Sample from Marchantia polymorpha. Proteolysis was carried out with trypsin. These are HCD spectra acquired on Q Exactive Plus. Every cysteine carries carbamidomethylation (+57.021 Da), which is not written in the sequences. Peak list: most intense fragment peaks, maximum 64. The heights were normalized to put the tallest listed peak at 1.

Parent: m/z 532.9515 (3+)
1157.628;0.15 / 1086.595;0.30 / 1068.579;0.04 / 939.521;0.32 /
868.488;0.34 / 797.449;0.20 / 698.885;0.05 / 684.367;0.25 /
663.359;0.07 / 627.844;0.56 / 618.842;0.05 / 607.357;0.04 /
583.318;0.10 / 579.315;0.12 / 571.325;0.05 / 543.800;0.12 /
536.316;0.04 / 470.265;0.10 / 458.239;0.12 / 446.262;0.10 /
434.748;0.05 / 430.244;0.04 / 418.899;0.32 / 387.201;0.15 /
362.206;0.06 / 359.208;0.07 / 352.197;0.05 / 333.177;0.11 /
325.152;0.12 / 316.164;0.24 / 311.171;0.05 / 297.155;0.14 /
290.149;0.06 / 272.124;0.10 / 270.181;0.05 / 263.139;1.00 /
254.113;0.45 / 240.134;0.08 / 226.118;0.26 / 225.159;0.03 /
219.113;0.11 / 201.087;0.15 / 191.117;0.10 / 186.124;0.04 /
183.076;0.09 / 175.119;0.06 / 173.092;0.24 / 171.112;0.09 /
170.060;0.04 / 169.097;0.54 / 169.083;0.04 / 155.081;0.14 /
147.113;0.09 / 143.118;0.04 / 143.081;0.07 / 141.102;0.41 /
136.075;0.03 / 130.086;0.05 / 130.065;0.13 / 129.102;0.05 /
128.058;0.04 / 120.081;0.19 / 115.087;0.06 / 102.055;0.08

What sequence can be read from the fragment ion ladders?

The 3+ precursor at m/z 532.9515 corresponds to a neutral mass of 1595.833 Da.

The y ladder begins at 19.018 (water plus a proton) and is read from the C-terminus:
y1 147.113: +128.095 = K
y 333.177: +186.064 = a gap consistent with W, or A + D, or E + G
y 446.262: +113.085 = L/I
y 583.318: +137.056 = H
y 684.367: +101.049 = T
y 797.449: +113.082 = L/I
y 868.488: +71.039 = A
y 939.521: +71.033 = A
y 1086.595: +147.074 = F
y 1157.628: +71.033 = A
Step from the last y ion to MH+: 439.21 = a gap (residues unknown)

Starting from a proton (1.007), the b series reads from the N-terminus:
b2 201.087: +200.080 = a gap consistent with A + E
b3 272.124: +71.037 = A

Between the cleavages of b 272.124 and y 1157.628, by the precursor mass: 168.10 = a gap consistent with A + P

From these steps alone: <200.080>A<168.10>AFAALTHL<186.064>K. L stands for leucine or isoleucine, which have the same mass.

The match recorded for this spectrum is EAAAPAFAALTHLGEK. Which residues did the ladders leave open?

200.080 = EA (calculated 200.080)
168.10 = AP (calculated 168.090)
186.064 = GE (calculated 186.064)
Total: 1595.831 Da calculated, 1595.833 Da from the precursor.

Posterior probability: 99%
Fragment assignments:
a1: 102.055
internal-AA-CO: 115.087
immonium F: 120.081
y1-H2O: 129.102
y1-NH3: 130.086
internal-AP-CO: 141.102
internal-AA: 143.081
internal-LG-CO: 143.118
y1: 147.113
internal-AP: 169.097
internal-LG: 171.112
a2: 173.092
b2-H2O: 183.076
internal-AF-CO: 191.117
b2: 201.087
internal-AF: 219.113
internal-AAP: 240.134
b3-H2O: 254.113
b3: 272.124
internal-AFA: 290.149
internal-AAAP: 311.171
internal-PAF: 316.164
b4-H2O: 325.152
y3: 333.177
internal-LTH: 352.197
internal-APAF: 387.201
y8^2: 434.748
y4: 446.262
internal-PAFAA: 458.239
y9^2: 470.265
y10^2: 543.800
internal-PAFAAL: 571.325
y11^2: 579.315
y5: 583.318
y12-H2O^2: 618.842
y12^2: 627.844
y13^2: 663.359
y6: 684.367
y14^2: 698.885
y7: 797.449
y8: 868.488
y9: 939.521
y10-H2O: 1068.579
y10: 1086.595
y11: 1157.628